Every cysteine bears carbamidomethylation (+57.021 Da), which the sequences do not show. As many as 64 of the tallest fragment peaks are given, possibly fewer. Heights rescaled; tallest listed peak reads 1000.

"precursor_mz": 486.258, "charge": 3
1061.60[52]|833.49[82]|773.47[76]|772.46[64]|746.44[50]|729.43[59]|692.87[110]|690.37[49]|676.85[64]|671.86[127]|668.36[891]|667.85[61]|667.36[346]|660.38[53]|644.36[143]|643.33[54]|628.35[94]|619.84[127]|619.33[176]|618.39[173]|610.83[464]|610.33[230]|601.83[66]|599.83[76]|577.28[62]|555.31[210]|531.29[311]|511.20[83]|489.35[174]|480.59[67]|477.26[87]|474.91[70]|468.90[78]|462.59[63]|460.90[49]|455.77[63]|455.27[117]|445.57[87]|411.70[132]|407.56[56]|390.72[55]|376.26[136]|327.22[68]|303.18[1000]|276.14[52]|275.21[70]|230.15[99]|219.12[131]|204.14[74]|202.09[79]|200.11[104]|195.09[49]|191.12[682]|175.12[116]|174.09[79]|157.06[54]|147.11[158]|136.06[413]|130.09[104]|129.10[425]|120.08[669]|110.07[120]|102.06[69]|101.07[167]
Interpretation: NSGHDISQELTKK
Confidence: near certain
Other candidates: none
Mods: none; Molecular formula: C60H101N19O23; Calculated monoisotopic mass: 1455.7318 Da; Bond coverage: 12 of 12; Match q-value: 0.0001; Precursor neutral mass: 1455.752 Da
Explained peaks:
- Imm-Q, 101.07
- Imm-E, 102.06
- Imm-H, 110.07
- y1-H2O, 129.10
- y1-NH3, 130.09
- y1, 147.11
- a2, 174.09
- b2, 202.09
- y2, 275.21
- y3, 376.26
- precursor-NH3+++, 480.59
- y4, 489.35
- b5, 511.20
- y10++, 599.83
- y5, 618.39
- y11-H2O++, 619.33
- y11++, 628.35
- y12++, 671.86
- y6-NH3, 729.43
- y6, 746.44
- y7, 833.49
- y9, 1061.60

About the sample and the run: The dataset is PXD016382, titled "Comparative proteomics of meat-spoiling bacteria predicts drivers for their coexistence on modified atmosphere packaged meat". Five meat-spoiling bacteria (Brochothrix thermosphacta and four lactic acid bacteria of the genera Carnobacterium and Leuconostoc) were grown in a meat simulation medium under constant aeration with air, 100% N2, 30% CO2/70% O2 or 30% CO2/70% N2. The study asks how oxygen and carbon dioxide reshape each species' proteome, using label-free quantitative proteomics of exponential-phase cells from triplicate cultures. The sample: material: bacterial cells; medium: meat simulation medium; time: exponential growth phase. Proteolysis: trypsin. Mass spectrometer Q Exactive HF-X, fragmentation HCD.